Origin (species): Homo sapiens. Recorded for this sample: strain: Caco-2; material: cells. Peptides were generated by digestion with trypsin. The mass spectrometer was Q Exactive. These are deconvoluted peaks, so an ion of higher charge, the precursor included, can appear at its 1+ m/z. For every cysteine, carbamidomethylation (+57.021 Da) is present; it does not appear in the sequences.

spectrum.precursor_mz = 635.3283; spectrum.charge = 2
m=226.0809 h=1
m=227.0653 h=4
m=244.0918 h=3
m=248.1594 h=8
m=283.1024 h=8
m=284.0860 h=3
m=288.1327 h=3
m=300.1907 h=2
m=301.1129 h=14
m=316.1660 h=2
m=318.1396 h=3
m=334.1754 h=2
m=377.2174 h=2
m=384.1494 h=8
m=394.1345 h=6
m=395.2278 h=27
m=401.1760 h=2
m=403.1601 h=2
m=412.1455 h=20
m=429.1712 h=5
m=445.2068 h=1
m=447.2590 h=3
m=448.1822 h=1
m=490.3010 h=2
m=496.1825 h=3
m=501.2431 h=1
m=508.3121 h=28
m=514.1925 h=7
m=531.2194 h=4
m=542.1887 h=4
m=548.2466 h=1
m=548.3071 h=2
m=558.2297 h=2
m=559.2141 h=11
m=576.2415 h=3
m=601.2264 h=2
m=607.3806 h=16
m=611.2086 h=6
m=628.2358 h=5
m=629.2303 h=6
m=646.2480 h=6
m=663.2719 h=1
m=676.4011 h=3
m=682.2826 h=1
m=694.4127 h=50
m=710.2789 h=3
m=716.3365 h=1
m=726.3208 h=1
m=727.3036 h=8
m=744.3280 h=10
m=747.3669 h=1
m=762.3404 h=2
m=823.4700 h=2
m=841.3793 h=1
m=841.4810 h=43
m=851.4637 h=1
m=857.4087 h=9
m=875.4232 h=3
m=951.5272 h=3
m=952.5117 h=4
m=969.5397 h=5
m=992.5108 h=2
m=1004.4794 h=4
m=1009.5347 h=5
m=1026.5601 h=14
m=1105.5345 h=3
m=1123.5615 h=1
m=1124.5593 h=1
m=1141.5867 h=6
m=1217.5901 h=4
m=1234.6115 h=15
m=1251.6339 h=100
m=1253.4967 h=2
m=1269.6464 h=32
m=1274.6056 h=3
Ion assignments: y2 248.1594; y3 395.2278; y4 508.3121; y5 607.3806; y6 694.4127; y7 841.4810; y8 969.5397; y9 1026.5601; y10 1141.5867; b2 244.0918; b3 301.1129; b4 429.1712; b5 576.2415; b6 663.2719; b7 762.3404; b8 875.4232; y3-H2O 377.2174; y4-H2O 490.3010; y6-H2O 676.4011; y7-H2O 823.4700; y8-H2O 951.5272; y8-NH3 952.5117; y9-NH3 1009.5347; y10-NH3 1124.5593; b2-H2O 226.0809; b2-NH3 227.0653; b3-H2O 283.1024; b3-NH3 284.0860; b4-NH3 412.1455; b5-H2O 558.2297; b5-NH3 559.2141; b6-NH3 646.2480; b7-H2O 744.3280; b8-H2O 857.4087; b9-H2O 1004.4794; b10-H2O 1105.5345; a4 401.1760; a5 548.2466; p 1269.6464; internal SVL 300.1907; internal FSV-H2O 316.1660; internal FSV 334.1754; internal FSVL 447.2590; internal DGQF 448.1822
Interpretation: QDGQFSVLFTK
Certainty: 99%
Modified residues: none | Chemical formula: C58H88N14O18 | Backbone bonds with an ion: 9 of 10 | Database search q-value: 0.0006 | Source protein: Alpha-2-HS-glycoprotein (AHSG, P12763) | Position in protein: 121-131 | Taxon: Bos taurus | Precursor neutral mass: 1268.642 Da | Residues whose order the peaks leave open: T10-K11